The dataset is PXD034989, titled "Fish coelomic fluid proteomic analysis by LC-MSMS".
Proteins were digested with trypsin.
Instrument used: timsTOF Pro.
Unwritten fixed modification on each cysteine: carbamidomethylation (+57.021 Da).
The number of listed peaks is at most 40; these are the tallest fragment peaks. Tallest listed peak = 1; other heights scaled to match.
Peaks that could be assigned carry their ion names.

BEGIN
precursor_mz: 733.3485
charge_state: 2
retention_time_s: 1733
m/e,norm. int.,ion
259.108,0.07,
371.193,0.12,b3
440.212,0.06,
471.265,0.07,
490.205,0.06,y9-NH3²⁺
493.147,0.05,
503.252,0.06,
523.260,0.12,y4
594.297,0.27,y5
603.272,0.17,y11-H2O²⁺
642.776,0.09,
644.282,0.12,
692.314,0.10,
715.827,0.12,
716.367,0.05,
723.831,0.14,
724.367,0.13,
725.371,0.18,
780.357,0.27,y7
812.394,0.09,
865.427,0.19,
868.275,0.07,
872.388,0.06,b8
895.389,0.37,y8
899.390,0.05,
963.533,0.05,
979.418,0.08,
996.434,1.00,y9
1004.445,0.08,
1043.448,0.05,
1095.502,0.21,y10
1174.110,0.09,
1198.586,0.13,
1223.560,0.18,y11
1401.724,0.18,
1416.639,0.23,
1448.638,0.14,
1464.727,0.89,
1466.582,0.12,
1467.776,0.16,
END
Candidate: IEQVTDADAGQYR 99%
Calculated monoisotopic mass: 1464.6845 Da
Precursor mass error: -1.4 ppm
Share of listed intensity explained: 42%
Bond coverage: 7 of 12